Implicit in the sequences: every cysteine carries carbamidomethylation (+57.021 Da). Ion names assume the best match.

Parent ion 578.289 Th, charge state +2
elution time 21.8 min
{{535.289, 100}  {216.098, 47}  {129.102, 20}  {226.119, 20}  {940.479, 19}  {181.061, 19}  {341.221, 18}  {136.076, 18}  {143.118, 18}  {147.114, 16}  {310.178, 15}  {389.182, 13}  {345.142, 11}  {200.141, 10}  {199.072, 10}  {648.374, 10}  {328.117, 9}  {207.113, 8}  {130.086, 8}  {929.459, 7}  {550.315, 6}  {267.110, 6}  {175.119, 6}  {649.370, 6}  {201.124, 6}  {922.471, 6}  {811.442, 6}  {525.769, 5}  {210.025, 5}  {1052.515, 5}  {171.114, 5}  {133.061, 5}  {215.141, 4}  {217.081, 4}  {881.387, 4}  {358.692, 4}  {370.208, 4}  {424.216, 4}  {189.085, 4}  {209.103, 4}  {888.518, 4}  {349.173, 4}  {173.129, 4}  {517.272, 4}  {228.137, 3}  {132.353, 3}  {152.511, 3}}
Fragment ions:
| m/z | ion |
|---|---|
| 147.114 | y1 +K |
| 310.178 | y2 +Y |
| 535.289 | y4 +PQ |
| 648.374 | y5 +I |
| 811.442 | y6 +Y |
| 940.479 | y7 +E |
| 216.098 | b2 +SQ |
| 345.142 | b3 +E |
| 129.102 | y1-18 |
| 130.086 | y1-17 |
| 922.471 | y7-18 |
| 525.769 | y8-18^2 |
| 199.072 | b2-17 |
| 328.117 | b3-17 |
| 226.119 | int. PQ |
| 389.182 | int. PQY |
| 136.076 | imm Y |
Rank 1: SQEYIPQYK
Chance of being right: 0.99
Calculated monoisotopic mass: 1154.5608 Da; Bonds covered: 6 of 8; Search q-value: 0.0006; Neutral mass: 1154.563 Da; Order not fixed by the main ion series: S1-Q2, P6-Q7

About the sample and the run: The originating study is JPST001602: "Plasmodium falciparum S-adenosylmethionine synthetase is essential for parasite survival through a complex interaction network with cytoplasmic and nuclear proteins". Sample conditions: organism: Plasmodium falciparum; strain: NF54; extract: streptavidin pull-down of biotinylated proteins; method: nanoLC-MS/MS Orbitrap Exploris 480 DDA positive mode. The digest was prepared with trypsin. Precursors were fragmented using HCD.